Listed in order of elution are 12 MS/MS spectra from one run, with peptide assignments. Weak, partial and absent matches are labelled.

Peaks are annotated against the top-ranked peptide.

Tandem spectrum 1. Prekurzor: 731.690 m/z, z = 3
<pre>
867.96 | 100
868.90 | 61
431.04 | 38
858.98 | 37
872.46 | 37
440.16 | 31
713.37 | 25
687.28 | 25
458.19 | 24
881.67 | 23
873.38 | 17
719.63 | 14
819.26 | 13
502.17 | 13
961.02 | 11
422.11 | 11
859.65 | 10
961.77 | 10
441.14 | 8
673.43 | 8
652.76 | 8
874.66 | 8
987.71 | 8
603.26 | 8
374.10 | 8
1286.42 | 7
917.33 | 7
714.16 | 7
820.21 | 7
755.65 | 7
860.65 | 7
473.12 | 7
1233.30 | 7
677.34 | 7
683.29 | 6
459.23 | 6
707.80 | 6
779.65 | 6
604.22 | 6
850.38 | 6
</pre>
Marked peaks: 867.96 = y17++; 431.04 = y4+; 858.98 = y17-H2O++; 872.46 = b18-H2O++; 440.16 = b5-H2O+; 687.28 = b14++; 458.19 = b5+; 881.67 = b18++; 819.26 = y8+; 502.17 = y5+; 961.02 = y19++; 441.14 = b5-H2O+ isotope; 603.26 = y6+; 374.10 = y3+; 917.33 = y18++; 820.21 = y8+ isotope; 683.29 = b7+; 459.23 = b5+ isotope
First choice: SLASVPQQN(deam)GFSGVSETAGAQR at M+1 - highly likely
Calculated monoisotopic mass: 2191.0505 Da
Precursor neutral mass: 2192.048 Da (M+1 peak)
Stretches of unproven order: S1-A3, P6-Q7, Q8-V14, S15-E16, A20-R22

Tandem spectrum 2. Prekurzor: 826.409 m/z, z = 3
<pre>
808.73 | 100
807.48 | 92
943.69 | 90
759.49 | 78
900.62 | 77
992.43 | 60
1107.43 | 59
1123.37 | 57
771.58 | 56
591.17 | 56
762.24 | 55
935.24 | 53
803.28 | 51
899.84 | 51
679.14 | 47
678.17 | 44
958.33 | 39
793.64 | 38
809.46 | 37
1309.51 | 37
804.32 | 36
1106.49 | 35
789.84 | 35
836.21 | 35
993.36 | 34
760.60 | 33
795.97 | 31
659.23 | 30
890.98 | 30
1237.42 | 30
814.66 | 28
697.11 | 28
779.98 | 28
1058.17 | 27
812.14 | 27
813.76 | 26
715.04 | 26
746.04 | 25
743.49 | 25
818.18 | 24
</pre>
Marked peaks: 943.69 = b18++; 992.43 = b19++; 1123.37 = b21++; 771.58 = b15++; 591.17 = y5+; 935.24 = y8+; 803.28 = y15++; 899.84 = b17++; 678.17 = y6+; 958.33 = b9+; 836.21 = b16++; 890.98 = b17-H2O++; 715.04 = b14++; 743.49 = b7+
First choice: TARPFGIQSPGTSQIEQSPMMGR at M+1 - highly likely
Calculated monoisotopic mass: 2475.1999 Da
Precursor neutral mass: 2476.205 Da (M+1 peak)
Stretches of unproven order: T1-I7, P10-Q14, G22-R23

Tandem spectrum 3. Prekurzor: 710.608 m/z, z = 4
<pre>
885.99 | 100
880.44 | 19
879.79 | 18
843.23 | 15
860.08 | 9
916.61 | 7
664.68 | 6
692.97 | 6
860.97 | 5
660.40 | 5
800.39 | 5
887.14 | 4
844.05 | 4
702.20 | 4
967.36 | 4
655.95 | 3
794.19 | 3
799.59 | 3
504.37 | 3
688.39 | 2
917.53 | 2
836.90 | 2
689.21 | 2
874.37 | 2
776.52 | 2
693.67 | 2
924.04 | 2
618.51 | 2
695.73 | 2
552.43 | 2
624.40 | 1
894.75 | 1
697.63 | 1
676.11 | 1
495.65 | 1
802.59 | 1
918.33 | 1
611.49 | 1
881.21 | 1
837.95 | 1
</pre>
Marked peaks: 879.79 = y23-H2O+++ or y23-NH3+++; 843.23 = y22+++; 860.08 = y15++; 916.61 = y16++; 504.37 = b9++; 688.39 = y12++
First choice: ALQEAHQQTLDDLQAEEDKVNTLTK at M+1 - highly likely
Calculated monoisotopic mass: 2837.4043 Da
Precursor neutral mass: 2838.403 Da (M+1 peak)
Stretches of unproven order: A1-Q3, E4-T9, D11-L13, Q14-K25

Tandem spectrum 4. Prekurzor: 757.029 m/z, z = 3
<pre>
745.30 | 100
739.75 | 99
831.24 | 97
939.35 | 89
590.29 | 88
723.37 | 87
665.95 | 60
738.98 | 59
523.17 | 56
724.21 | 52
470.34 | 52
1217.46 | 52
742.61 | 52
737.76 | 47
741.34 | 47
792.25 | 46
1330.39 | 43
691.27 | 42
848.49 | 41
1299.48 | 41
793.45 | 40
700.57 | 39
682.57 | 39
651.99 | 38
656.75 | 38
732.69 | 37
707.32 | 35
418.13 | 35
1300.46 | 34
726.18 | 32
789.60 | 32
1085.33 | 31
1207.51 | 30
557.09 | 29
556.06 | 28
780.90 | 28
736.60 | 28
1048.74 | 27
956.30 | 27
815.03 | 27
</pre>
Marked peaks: 739.75 = b14++; 939.35 = y9+; 590.29 = y6+; 665.95 = b13++; 470.34 = y9++; 1217.46 = b12+; 792.25 = y8+; 691.27 = y7+; 656.75 = b13-H2O++; 418.13 = y4+; 789.60 = b15++; 1207.51 = y12-NH3+; 556.06 = b5+; 780.90 = b15-H2O++
First choice: IVNDNPYGN(deam)GTAIFTTN(deam)GATAR - about even; or IVNDN(deam)PYGNGTAIFTTN(deam)GATAR - less likely; or IVN(deam)DNPYGNGTAIFTTN(deam)GATAR - less likely
The fragments leave the site open.
Precursor neutral mass: 2268.065 Da

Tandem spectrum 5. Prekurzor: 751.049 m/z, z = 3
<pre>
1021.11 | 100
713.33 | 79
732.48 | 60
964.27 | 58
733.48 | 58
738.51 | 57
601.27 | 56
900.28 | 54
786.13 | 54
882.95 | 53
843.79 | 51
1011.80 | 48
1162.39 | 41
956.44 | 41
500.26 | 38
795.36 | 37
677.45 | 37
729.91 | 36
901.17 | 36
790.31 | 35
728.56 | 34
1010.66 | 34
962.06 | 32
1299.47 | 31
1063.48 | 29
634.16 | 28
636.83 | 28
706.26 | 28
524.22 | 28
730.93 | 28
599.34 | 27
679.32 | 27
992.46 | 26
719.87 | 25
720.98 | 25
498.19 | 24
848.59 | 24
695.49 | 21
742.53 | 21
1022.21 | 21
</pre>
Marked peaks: 843.79 = b15++; 729.91 = b13++; 679.32 = y5+; 992.46 = y8+
First choice: VQIEKGINFTQLSIDNC(cam)DR at M+1 - less likely
Precursor neutral mass: 2250.125 Da (M+1 peak)

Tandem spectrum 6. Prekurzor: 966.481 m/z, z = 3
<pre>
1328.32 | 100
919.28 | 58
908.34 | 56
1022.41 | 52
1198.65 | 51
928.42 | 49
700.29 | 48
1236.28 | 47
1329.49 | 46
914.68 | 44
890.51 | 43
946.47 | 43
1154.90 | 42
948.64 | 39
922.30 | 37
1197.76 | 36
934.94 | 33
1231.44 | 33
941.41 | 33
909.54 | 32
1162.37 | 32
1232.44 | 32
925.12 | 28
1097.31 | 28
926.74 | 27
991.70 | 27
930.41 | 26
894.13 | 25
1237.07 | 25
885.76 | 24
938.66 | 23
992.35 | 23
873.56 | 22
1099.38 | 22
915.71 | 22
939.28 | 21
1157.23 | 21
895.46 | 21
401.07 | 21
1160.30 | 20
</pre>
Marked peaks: 1328.32 = y23++; 928.42 = b16++ or y24+++; 1236.28 = y21++; 914.68 = y8+ or b8+; 1154.90 = y20++; 934.94 = y16++; 1097.31 = y19++; 991.70 = y17++ or b17++; 401.07 = y3+
First choice: LQALYDPINPDRETLDQPSLTDPER at M+1 - less likely; or LQ(deam)ALYDPINPDRETLDQPSLTDPER - less likely; or LQALYDPIN(deam)PDRETLDQPSLTDPER - less likely
Precursor neutral mass: 2896.421 Da (M+1 peak)

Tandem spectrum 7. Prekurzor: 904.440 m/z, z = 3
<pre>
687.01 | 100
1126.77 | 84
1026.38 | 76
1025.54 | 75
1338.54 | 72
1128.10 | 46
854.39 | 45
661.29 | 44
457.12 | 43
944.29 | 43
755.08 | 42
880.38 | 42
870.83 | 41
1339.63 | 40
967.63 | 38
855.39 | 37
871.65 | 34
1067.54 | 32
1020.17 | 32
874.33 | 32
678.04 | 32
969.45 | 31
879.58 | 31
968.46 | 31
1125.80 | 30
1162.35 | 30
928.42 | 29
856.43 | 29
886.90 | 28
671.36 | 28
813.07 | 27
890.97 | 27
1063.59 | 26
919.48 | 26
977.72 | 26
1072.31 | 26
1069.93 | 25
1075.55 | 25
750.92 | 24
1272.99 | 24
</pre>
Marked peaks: 687.01 = y12++; 1025.54 = y17++; 1338.54 = b10+; 661.29 = b5+; 944.29 = y16++; 1339.63 = b10+ isotope; 1020.17 = b16++; 879.58 = y15++; 1125.80 = b18++; 1162.35 = y10+; 671.36 = y6+; 1063.59 = b8-H2O+; 1075.55 = y9+; 750.92 = y13++
First choice: YVWLVYEQEQPLSC(cam)DEPILSNK at M+1 - highly likely
Calculated monoisotopic mass: 2709.2996 Da
Precursor neutral mass: 2710.298 Da (M+1 peak)
Stretches of unproven order: Y1-V5, Q8-E9, P11-L12, C14-E16, P17-I18, L19-K22

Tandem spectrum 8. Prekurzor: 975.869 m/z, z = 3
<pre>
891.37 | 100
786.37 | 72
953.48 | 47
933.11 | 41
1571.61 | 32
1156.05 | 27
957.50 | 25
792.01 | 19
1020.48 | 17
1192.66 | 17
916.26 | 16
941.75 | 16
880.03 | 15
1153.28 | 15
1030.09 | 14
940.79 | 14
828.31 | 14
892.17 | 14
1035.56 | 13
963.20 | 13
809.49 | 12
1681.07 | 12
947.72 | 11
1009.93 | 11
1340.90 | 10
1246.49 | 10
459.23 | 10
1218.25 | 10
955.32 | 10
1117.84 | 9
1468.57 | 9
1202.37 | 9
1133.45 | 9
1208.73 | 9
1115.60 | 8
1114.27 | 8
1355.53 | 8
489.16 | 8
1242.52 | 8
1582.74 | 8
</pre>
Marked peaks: 786.37 = b17++; 809.49 = b10+; 1009.93 = y18++; 1355.53 = y12+
First choice: GLALAVAGGVVNSALYNVDAGHRAVIFDR - less likely; or PPTGSIILQQTLTELSVIANFSEPEIK - less likely
Different peptides fit this precursor.
Precursor neutral mass: 2924.585 Da

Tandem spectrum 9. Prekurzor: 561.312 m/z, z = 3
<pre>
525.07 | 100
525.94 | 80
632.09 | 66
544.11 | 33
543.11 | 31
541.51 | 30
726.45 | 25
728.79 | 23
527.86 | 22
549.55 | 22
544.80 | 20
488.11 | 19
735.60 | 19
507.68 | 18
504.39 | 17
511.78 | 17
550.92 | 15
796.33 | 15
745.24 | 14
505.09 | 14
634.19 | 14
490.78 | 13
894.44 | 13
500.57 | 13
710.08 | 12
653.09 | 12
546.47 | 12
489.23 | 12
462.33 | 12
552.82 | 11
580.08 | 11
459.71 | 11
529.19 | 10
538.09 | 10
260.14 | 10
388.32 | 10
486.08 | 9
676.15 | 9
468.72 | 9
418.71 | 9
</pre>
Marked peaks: 525.07 = b9++; 632.09 = y6+; 544.11 = y5-NH3+; 543.11 = y5-H2O+; 488.11 = b4+; 745.24 = y7+; 260.14 = y2+; 486.08 = y4-H2O+; 468.72 = b8++
First choice: LLFNTFTVLAGEDLK at M+1 - highly likely
Calculated monoisotopic mass: 1679.9134 Da
Precursor neutral mass: 1680.914 Da (M+1 peak)
Stretches of unproven order: L1-N4, T5-V8, A10-D13, L14-K15

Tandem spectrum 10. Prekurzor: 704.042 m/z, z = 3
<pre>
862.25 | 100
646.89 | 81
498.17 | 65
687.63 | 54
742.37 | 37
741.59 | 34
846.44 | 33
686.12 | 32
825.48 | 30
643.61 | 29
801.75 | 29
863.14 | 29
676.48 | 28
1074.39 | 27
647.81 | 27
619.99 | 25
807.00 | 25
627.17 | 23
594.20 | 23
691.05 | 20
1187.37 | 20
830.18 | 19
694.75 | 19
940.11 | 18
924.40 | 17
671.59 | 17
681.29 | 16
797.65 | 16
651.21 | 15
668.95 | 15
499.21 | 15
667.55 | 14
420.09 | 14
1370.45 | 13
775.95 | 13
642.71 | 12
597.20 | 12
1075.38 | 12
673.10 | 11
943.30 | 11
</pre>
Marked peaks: 498.17 = y4+; 742.37 = b13++; 676.48 = b12-H2O++; 619.99 = b11-H2O++; 627.17 = y5+; 499.21 = y4+ isotope; 597.20 = b5+
First choice: LLQEILENSESLLEPPER at M+1 - about even; or LLQEILEN(deam)SESLLEPPER - less likely
Deamidation and a 13C precursor both add about 1 Da.
Precursor neutral mass: 2109.104 Da (M+1 peak)

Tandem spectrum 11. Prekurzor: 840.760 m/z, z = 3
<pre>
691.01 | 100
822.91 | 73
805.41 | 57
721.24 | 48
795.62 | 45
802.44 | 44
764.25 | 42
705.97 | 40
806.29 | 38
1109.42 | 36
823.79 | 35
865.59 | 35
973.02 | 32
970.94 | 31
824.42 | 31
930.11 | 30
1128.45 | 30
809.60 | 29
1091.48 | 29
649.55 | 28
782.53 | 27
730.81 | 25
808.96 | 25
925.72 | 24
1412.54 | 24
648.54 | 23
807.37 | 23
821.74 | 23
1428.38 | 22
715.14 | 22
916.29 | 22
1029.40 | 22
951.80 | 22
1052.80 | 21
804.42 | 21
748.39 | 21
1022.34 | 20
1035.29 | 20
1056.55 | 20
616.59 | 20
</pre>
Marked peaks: 705.97 = b14-H2O++; 1109.42 = b21++; 1091.48 = y9+; 649.55 = b13-H2O++; 715.14 = b14++; 1052.80 = b20++
First choice: TGILMLNMGGPETLGEVQDFLQR at M+1 - about even
Precursor neutral mass: 2519.258 Da (M+1 peak)

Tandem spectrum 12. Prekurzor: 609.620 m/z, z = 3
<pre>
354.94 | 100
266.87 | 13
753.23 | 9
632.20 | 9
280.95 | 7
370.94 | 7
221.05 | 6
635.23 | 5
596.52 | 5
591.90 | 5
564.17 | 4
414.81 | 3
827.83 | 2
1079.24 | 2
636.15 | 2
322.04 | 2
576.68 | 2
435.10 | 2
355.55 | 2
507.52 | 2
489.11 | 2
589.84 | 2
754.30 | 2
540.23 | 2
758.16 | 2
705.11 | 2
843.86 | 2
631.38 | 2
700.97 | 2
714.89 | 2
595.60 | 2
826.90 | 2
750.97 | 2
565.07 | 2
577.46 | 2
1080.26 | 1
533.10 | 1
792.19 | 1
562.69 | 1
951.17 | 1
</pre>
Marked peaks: 753.23 = b14++; 632.20 = b12++; 564.17 = y4+; 1079.24 = b10+; 322.04 = y2+; 435.10 = y3+; 565.07 = y4+ isotope; 1080.26 = b10+ isotope
First choice: N(deam)ADGYIDAEELAEIFR - more likely than not
Precursor neutral mass: 1825.838 Da

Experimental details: Digestion protease: trypsin. Which fragmentation method? CID. Fragments were measured at unit resolution, so match them within 0.5 m/z.